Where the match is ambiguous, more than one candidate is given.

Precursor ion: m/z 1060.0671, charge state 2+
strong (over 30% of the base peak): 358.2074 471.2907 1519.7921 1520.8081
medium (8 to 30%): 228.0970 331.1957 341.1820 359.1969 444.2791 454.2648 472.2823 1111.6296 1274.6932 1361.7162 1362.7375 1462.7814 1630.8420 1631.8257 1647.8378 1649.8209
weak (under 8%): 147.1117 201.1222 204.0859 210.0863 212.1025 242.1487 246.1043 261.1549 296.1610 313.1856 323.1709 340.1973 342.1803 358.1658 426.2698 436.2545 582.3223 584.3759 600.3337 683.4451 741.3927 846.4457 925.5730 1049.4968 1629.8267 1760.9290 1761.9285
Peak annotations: y1+ at 147.1117, internal SL at 201.1222, internal PN at 212.1025, b3-H2O+ at 228.0970, internal LQ at 242.1487, b3+ at 246.1043, y2+ at 261.1549, a4+ at 331.1957, y3-H2O+ at 340.1973, b4-H2O+ at 341.1820, y3+ at 358.2074, b4+ at 359.1969, a5+ at 444.2791, b5-H2O+ at 454.2648, y4+ at 471.2907, b5+ at 472.2823, b6-H2O+ at 582.3223, y5+ at 584.3759, b6+ at 600.3337, y6+ at 683.4451, y8+ at 925.5730, y10+ at 1111.6296, y11+ at 1274.6932, y12+ at 1361.7162, y13+ at 1462.7814, y14+ at 1519.7921, y14+ isotope at 1520.8081, y15-H2O+ at 1629.8267, b16-H2O+ at 1630.8420, b16-NH3+ at 1631.8257, y15+ at 1647.8378, y16+ at 1760.9290, b17+ at 1761.9285
Suggested sequence: GTSLLQGTSYGELEVILPNK
Reliability: near certain, 99%
PTMs: none; Monoisotopic mass: 2118.1208 Da; Mass error: -0.6 ppm; Cleavages seen: 15 of 19

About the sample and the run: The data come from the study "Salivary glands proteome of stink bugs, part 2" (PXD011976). Species of origin: Nezara viridula. The sample: material: salivary glands; sex and stage: mature female; extract: soluble protein extract, trypsin digest. The peptides come from proteins digested with trypsin. The measurements were made on Q Exactive Plus.